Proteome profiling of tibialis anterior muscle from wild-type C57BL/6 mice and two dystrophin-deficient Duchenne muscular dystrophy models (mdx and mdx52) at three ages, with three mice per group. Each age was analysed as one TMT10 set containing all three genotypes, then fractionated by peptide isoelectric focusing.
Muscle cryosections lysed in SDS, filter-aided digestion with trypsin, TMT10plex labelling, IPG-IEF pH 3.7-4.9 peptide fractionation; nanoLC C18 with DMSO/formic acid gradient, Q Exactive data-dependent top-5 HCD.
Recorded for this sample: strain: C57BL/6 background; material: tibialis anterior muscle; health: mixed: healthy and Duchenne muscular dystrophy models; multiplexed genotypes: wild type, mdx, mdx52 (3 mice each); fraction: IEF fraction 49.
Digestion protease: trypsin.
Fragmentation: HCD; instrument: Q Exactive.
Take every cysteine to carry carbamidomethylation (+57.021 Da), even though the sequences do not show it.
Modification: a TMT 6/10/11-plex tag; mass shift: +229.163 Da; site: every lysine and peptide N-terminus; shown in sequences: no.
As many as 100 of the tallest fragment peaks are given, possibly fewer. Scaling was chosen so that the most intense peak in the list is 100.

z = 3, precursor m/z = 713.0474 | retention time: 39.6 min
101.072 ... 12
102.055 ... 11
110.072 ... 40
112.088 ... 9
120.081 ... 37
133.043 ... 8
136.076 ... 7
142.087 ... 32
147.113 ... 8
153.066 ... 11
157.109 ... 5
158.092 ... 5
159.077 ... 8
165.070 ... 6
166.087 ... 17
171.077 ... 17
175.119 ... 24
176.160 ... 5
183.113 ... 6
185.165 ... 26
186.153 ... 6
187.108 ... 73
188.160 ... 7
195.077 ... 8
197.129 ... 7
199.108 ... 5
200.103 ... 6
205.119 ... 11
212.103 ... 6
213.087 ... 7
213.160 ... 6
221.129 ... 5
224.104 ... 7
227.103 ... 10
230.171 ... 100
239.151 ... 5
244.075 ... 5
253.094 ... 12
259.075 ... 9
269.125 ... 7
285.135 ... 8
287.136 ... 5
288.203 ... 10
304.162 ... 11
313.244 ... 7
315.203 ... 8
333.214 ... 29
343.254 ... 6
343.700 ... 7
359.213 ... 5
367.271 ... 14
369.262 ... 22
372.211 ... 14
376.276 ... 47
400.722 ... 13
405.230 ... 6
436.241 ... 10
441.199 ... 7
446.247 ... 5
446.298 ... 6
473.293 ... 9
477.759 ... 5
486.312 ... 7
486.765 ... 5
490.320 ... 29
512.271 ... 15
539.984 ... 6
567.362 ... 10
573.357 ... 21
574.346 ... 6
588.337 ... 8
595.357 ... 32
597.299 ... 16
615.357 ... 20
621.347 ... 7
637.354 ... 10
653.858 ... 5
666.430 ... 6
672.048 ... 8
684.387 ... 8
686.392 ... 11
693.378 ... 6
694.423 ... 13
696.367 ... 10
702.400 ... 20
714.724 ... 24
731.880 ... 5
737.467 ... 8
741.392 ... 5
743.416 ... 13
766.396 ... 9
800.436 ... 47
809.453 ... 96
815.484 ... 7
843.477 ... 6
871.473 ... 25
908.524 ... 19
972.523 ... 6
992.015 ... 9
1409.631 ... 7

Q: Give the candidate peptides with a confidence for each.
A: {"LE(+14.02)EAGGATSAQIEM(+15.99)NK": "85%"}

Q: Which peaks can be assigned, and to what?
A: 101.072 [imm. Q], 102.055 [imm. E], 230.171 [whole tag], 343.254 [b1], 376.276 [y1], 473.293 [y2-NH3], 486.312 [b2], 490.320 [y2], 573.357 [y3-CH4SO], 615.357 [b3], 637.354 [y3], 686.392 [b4], 702.400 [y4-CH4SO], 743.416 [b5], 766.396 [y4], 800.436 [b6], 815.484 [y5-CH4SO], 843.477 [a7], 871.473 [b7], 972.523 [b8]

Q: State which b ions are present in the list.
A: b1, b2, b3, b4, b5, b6, b7 and b8.

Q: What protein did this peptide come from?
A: Myosin-2 (Myh2, G3UW82), residues 1157 to 1172; number of other genes with the same peptide: 2.